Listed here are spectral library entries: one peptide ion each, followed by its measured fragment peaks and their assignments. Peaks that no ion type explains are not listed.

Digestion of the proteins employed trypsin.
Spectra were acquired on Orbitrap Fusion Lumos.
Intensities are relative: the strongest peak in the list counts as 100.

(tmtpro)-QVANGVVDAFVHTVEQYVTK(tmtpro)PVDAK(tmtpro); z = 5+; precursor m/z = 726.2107
110.071:7 [Imm-H]
136.076:35 [Imm-Y]
286.141:7 [internal-VDA]
305.215:24 [cleaved tag]
405.279:7 [a1]
417.256:36 [y5^2]
433.274:54 [b1]
451.321:22 [y1]
516.346:31 [internal-TK(tmtpro)-H2O]
522.358:37 [y2]
532.342:59 [b2]
534.357:17 [internal-TK(tmtpro)]
603.379:34 [b3]
633.412:22 [y6^2]
637.387:38 [y3]
683.932:65 [y7^2]
733.465:15 [y8^2]
815.502:10 [y5-H2O]
833.507:100 [y5]
862.964:9 [b14-NH3^2]
943.544:9 [y11^2]
1043.609:13 [y13^2]
Conf.: confident, 99%

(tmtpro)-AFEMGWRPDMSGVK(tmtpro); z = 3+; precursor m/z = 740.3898
305.214:65 [cleaved tag]
348.255:13 [a1]
376.250:65 [b1]
451.318:100 [y1]
523.319:19 [b2]
550.386:21 [y2]
591.802:29 [b7^2]
592.303:36 [b7^2 iso1]
607.408:16 [y3]
652.361:57 [b3]
694.441:24 [y4]
697.845:83 [b9^2]
698.346:94 [b9^2 iso1]
783.399:27 [b4]
784.400:44 [y11^2]
825.477:62 [y5]
840.417:31 [b5]
1037.554:47 [y7]
1165.567:22 [b7-NH3]
Conf.: confident, 99%

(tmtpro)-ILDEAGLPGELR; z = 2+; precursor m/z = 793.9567
175.119:23 [y1]
284.124:19 [internal-PGE]
288.202:56 [y2]
305.215:19 [cleaved tag]
390.304:26 [a1]
418.298:68 [b1]
531.381:17 [b2]
554.290:41 [y5-NH3]
571.319:29 [y5]
646.409:27 [b3]
741.420:26 [y7]
775.452:23 [b4]
784.951:16 [parent-H2O^2]
812.460:44 [y8]
846.492:22 [b5]
903.511:45 [b6]
941.502:100 [y9]
1016.598:63 [b7]
1056.532:32 [y10]
1169.618:63 [y11]
Conf.: confident, 99%

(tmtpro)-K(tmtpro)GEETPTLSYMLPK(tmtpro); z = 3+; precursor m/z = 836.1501
451.319:32 [y1]
526.816:12 [b4^2]
548.373:100 [y2]
577.338:29 [b5^2]
661.459:15 [y3]
667.383:10 [b7-H2O^2]
676.389:15 [b7^2]
732.932:27 [b8^2]
767.445:25 [b9-H2O^2]
776.448:37 [b9^2]
792.500:13 [y4]
848.976:25 [b10-H2O^2]
857.982:10 [b10^2]
923.493:16 [b11^2]
1042.598:8 [y6]
1153.660:15 [b5]
Conf.: confident, 99%